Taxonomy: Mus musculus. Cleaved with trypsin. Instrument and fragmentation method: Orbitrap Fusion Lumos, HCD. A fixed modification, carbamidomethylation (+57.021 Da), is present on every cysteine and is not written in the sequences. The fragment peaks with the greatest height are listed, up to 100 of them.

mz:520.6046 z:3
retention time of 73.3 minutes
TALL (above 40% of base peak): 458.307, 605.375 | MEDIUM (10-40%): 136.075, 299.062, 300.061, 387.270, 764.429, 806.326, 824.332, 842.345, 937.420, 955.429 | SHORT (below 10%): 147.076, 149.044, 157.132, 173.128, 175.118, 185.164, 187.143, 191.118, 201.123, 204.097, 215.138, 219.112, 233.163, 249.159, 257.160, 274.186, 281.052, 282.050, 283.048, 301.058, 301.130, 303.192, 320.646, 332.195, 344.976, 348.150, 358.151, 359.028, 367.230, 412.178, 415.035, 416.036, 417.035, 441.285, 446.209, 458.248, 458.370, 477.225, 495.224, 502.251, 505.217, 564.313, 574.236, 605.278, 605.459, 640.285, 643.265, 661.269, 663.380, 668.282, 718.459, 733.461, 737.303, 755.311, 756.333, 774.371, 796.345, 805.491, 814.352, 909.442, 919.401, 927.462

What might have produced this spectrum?
YHGFYSSLFALVR - very strong

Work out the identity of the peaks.
imm(Y) 136.075 | int SL-28 173.128 | y1 175.118 | int FA-28 191.118 | int SL 201.123 | int FA 219.112 | y2-17 257.160 | y2 274.186 | b2 301.130 | y5^2 303.192 | int LFA 332.195 | b3 358.151 | y3 387.270 | y4-17 441.285 | y4 458.307 | a4 477.225 | b4 505.217 | y5 605.375 | a5 640.285 | b5 668.282 | y6 718.459 | b6-18 737.303 | b6 755.311 | y7 805.491 | a7 814.352 | b7-18 824.332 | b7 842.345 | b8-18 937.420 | b8 955.429